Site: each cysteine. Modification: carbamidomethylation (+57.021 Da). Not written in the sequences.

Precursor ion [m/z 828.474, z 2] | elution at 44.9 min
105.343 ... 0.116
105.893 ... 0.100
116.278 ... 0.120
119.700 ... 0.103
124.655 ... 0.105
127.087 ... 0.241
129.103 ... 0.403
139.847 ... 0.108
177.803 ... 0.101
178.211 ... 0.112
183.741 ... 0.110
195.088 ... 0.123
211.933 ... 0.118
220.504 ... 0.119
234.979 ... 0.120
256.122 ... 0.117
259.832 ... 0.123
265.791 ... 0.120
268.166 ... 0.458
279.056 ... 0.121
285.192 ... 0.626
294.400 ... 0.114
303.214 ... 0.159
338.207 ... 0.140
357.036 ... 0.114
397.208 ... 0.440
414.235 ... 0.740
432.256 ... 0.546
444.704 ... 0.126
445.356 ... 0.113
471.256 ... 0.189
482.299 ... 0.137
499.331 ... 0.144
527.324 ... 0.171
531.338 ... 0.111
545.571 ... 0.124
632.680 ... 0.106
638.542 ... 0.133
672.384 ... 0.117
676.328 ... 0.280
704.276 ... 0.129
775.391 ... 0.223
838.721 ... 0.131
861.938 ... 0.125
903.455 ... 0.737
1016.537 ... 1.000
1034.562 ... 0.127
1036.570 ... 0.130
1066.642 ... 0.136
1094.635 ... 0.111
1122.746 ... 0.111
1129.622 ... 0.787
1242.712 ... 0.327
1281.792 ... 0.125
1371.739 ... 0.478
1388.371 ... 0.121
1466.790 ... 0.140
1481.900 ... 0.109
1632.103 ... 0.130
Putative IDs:
1. [+43.0058]-LKEILLQVEDERK (firm)
Monoisotopic mass: 1654.9254 Da | Explained intensity: 58% | Backbone bonds with an ion: 9 of 12
Annotated peaks: y8 at 1016.54, y9 at 1129.62, b3 at 414.24, y7 at 903.46, b2 at 285.19, y3 at 432.26, y11 at 1371.74, b2-17 at 268.17, b3-17 at 397.21, a1 at 129.10, y10 at 1242.71, y5 at 676.33, y6 at 775.39, b4 at 527.32, y2 at 303.21, b8-17(2+) at 482.30

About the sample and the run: Species: Homo sapiens. Protease for the digest: trypsin. The fragmentation method was HCD.